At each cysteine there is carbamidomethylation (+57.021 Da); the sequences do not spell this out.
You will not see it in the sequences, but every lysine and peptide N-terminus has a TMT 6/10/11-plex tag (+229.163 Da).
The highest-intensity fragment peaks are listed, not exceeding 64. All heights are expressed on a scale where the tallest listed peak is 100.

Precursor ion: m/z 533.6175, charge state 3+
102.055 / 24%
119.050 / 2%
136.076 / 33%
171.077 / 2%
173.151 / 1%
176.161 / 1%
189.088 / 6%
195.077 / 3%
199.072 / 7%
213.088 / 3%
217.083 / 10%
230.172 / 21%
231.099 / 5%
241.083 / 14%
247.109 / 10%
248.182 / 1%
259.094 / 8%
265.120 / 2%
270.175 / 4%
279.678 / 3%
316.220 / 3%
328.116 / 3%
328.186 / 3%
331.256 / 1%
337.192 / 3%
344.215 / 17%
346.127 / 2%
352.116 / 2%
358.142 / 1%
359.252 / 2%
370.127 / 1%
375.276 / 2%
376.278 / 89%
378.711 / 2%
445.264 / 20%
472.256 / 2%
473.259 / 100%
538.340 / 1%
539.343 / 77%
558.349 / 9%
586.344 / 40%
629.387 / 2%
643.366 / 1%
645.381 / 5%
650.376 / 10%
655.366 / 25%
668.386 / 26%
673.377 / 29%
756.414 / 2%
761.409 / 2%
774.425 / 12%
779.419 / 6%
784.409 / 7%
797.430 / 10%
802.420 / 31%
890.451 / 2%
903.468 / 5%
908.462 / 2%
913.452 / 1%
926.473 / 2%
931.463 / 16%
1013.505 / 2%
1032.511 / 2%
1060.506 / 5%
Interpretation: NEISEEEYK, confident, 99%
Modified residues: only the fixed ones
Chemical formula: C64[13C]8H113N13[15N]2O25
Theoretical neutral mass: 1597.8241 Da
Precursor error: +4.1 ppm
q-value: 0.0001
Taxon: Desulfitobacterium hafniense
Measured neutral mass: 1597.831 Da
Residues the ladder does not order: none
Fragment matches: 102.06: E immonium, 136.08: Y immonium, 189.09: int(SE-CO), 199.07: int(SE-H2O), 217.08: int(SE), 230.17: cleaved tag, 231.10: int(EE-CO), 241.08: int(EE-H2O), 259.09: int(EE), 270.18: y2^2, 316.22: a1, 328.12: int(SEE-H2O), 344.22: b1, 346.13: int(SEE), 359.25: y1-NH3, 376.28: y1, 445.26: a2, 473.26: b2, 539.34: y2, 558.35: a3, 586.34: b3, 645.38: a4, 650.38: y3-H2O, 655.37: b4-H2O, 668.39: y3, 673.38: b4, 774.43: a5, 779.42: y4-H2O, 784.41: b5-H2O, 797.43: y4, 802.42: b5, 903.47: a6, 908.46: y5-H2O, 913.45: b6-H2O, 926.47: y5, 931.46: b6, 1013.51: y6, 1032.51: a7, 1060.51: b7

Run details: This one is from Desulfitobacterium hafniense DCB-2. Sample conditions: strain: DCB-2; material: cells; extract: OFF-Gel peptide fraction; fraction: 01. The enzyme used for digestion was trypsin. Acquired on Orbitrap Fusion Lumos with HCD.